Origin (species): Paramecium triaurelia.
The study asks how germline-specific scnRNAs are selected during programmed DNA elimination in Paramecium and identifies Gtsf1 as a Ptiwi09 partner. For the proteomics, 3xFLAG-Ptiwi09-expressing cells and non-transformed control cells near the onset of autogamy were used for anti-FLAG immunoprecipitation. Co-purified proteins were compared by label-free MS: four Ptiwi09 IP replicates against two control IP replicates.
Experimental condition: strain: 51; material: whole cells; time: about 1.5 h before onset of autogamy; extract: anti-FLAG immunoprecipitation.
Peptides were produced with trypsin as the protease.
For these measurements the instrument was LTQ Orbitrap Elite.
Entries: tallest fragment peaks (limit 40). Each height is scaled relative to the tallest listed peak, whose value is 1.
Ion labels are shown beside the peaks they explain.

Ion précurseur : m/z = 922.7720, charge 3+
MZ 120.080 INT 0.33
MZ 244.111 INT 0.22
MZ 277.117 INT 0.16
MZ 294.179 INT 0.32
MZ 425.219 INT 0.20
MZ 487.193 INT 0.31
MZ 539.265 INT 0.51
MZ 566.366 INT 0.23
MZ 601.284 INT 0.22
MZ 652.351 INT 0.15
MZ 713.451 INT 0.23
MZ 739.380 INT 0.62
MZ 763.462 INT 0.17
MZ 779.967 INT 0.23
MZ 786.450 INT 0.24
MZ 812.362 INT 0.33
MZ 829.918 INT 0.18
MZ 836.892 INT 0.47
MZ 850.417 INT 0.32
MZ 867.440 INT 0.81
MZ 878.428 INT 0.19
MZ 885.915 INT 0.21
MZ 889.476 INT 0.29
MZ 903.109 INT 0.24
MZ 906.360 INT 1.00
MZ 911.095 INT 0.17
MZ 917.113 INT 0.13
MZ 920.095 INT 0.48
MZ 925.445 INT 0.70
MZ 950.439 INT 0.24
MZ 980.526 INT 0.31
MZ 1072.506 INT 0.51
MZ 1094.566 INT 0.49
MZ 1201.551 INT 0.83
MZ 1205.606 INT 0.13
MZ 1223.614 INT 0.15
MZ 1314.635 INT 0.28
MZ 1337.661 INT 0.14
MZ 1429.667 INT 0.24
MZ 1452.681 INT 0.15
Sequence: unassigned